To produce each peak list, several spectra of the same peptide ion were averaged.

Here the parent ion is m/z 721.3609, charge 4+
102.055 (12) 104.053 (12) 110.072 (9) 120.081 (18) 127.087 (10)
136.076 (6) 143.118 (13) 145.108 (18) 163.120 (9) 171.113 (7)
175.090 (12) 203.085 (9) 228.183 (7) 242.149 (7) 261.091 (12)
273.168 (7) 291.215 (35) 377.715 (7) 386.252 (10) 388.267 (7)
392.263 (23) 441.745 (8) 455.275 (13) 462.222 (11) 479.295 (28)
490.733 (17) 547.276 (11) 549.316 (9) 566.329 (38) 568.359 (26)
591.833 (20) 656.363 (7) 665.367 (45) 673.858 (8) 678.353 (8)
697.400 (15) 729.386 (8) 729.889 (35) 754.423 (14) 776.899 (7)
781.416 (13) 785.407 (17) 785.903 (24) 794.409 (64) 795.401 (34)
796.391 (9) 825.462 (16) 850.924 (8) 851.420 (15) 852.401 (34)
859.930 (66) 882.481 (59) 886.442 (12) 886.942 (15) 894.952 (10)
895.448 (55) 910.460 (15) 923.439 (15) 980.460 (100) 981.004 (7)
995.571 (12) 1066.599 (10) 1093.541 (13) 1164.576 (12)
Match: [+144.1021]-QLS[+79.9663]LEGAGLAMEEFK[+144.1021]ENTSSTK[+144.1021] (confident)
Molecular formula: C112[13C]9H201N29[15N]3O44PS
Theoretical neutral mass: 2881.4146 Da
Protein: Synergin gamma (Synrg, Q5SV85)
Protein's organism: Mus musculus
Stretches of unproven order: S3-G6, N17-T18
Peak labels: 980.460 (b8); 859.930 (y12^2); 794.409 (y11^2); 882.481 (b8-H3PO4); 895.448 (y13^2); 665.367 (y9^2); 566.329 (y4); 291.215 (y1); 729.889 (y10^2); 852.401 (b6); 479.295 (y3); 568.359 (b4-H3PO4); 785.903 (y11-NH3^2); 392.263 (y2); 591.833 (y8^2); 145.108 (cleaved tag); 120.081 (Imm-F); 785.407 (y11-H2O^2); 825.462 (b7-H3PO4); 851.420 (y12-NH3^2); 910.460 (y7); 923.439 (b7); 886.942 (y13-NH3^2); 697.400 (b5-H3PO4); 754.423 (b6-H3PO4); 781.416 (y6); 455.275 (b3-H3PO4); 1093.541 (b9); 143.118 (int. GL-CO); 104.053 (Imm-M); 886.442 (y13-H2O^2); 995.571 (b9-H3PO4); 261.091 (int. ME); 1164.576 (b10); 102.055 (Imm-E); 175.090 (int. AM-CO); 386.252 (b2); 1066.599 (b10-H3PO4); 203.085 (int. AM); 549.316 (int. EFK[+144.1021]); 850.924 (y12-H2O^2); 678.353 (int. EEFK[+144.1021]); 273.168 (b1); 656.363 (y9-H2O^2); 171.113 (int. GL); 242.149 (int. AGL)

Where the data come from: Sample origin: Mus musculus. The fragments were produced by HCD.